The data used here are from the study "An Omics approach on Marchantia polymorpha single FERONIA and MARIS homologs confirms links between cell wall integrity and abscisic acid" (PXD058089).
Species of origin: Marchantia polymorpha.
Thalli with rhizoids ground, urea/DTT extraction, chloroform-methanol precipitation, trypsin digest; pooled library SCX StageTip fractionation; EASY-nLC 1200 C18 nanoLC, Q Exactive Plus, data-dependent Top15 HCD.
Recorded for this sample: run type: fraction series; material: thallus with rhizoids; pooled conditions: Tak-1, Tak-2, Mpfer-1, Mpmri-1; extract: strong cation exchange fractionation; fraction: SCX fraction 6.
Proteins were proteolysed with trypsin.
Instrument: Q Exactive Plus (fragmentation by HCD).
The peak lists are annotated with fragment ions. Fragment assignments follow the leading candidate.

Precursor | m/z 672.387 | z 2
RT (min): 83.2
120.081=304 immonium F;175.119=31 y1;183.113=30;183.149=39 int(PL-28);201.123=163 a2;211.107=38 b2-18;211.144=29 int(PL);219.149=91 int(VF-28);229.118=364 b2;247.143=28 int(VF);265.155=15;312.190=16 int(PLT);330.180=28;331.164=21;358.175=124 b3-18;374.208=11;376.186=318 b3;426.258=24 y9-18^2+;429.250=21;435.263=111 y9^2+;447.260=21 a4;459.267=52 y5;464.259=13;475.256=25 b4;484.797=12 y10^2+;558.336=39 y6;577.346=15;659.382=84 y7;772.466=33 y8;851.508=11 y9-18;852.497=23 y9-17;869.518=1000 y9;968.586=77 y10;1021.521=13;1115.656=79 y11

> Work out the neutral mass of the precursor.
Using (m/z − 1.00728) × 2, the mass is 1342.759 Da.

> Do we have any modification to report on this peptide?
No, nothing to report.

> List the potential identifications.
EVFVPLTVGGGIR (99%)

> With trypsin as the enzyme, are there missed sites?
None present.